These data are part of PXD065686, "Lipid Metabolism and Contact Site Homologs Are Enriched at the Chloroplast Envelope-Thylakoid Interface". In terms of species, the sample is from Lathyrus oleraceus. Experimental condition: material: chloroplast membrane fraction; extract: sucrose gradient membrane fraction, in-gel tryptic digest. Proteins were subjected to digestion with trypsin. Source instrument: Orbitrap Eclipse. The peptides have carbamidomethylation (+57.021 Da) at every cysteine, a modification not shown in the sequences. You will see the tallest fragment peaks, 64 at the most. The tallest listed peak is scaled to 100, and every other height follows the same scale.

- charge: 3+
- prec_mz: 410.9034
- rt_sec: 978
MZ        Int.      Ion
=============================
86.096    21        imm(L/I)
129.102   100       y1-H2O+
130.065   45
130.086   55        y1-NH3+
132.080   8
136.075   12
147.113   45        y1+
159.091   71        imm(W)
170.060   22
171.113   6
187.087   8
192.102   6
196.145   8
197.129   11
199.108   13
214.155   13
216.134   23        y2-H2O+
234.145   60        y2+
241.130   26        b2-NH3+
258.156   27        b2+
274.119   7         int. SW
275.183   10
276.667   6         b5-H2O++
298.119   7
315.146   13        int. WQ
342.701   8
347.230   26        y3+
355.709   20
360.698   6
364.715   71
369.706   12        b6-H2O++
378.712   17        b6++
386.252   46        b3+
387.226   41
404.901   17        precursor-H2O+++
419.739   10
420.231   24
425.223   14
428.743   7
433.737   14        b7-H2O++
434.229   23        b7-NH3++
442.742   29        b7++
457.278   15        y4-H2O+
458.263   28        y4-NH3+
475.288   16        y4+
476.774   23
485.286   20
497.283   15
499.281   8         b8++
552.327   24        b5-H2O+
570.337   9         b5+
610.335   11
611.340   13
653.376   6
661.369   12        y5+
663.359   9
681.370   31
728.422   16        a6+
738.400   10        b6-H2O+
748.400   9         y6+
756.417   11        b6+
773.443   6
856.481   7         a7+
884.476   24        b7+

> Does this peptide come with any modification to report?
No, there is none to report.

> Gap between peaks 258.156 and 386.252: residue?
The distance between the peaks is 128.096, which fits the residue mass of lysine (K), 128.095.

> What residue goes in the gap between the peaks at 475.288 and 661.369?
Measured gap 186.081 versus residue mass 186.079: a match to tryptophan (W).

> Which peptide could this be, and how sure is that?
TRKPSWQISK
Assignment confidence: very high, 99%

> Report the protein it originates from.
ATP-dependent Clp protease proteolytic subunit (clpP, A0A0F6NG99, Pisum sativum), residues 162 to 171.

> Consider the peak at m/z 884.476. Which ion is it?
Identity of m/z 884.476: b7+ - the first 7 residues (TRKPSWQ), charge 1+.

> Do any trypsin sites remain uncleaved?
1, after R2.